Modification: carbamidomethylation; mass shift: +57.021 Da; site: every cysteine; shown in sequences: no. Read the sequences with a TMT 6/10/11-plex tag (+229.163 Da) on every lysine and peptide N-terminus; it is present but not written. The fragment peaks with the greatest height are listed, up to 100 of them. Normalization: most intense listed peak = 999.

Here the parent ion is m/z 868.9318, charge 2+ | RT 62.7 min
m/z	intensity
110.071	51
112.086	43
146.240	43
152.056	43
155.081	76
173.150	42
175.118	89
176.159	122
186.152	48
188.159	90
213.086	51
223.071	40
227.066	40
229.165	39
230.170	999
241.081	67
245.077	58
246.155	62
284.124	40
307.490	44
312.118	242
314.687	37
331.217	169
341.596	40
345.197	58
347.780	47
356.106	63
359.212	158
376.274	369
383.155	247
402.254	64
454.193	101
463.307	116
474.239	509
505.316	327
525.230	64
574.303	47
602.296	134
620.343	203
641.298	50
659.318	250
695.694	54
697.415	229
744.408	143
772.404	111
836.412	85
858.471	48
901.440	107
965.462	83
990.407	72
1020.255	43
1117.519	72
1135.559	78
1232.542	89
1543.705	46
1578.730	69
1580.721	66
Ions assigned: 230.170 -> cleaved tag, 474.239 -> b2, 376.274 -> y1, 505.316 -> y2, 659.318 -> b4, 620.343 -> y3, 331.217 -> a1, 359.212 -> b1, 744.408 -> a5, 602.296 -> b3, 772.404 -> b5, 901.440 -> b6, 1232.542 -> b9, 836.412 -> y5, 965.462 -> y6, 1135.559 -> y8, 1117.519 -> b8, 245.077 -> internal DE, 574.303 -> a3, 227.066 -> internal DE-H2O
Peptide call: EDQGIETDDEK
Estimated confidence: high
Molecular formula: C66[13C]8H119N15[15N]2O30
Error: -1.6 ppm
Bonds covered: 9 of 10
Observed mass: 1735.849 Da

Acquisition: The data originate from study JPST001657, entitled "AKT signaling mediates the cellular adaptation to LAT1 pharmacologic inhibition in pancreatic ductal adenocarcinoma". The sample originates from Homo sapiens. Cell lysates digested, labelled with tandem mass tags, phosphopeptides enriched by immobilized metal affinity chromatography (stepwise elution fractions); LC-MS/MS on a Q Exactive with MS2-based TMT quantitation. Conditions of this sample: strain: MIA PaCa-2; material: cells. The enzyme used for digestion was trypsin. The mass spectrometer was Q Exactive.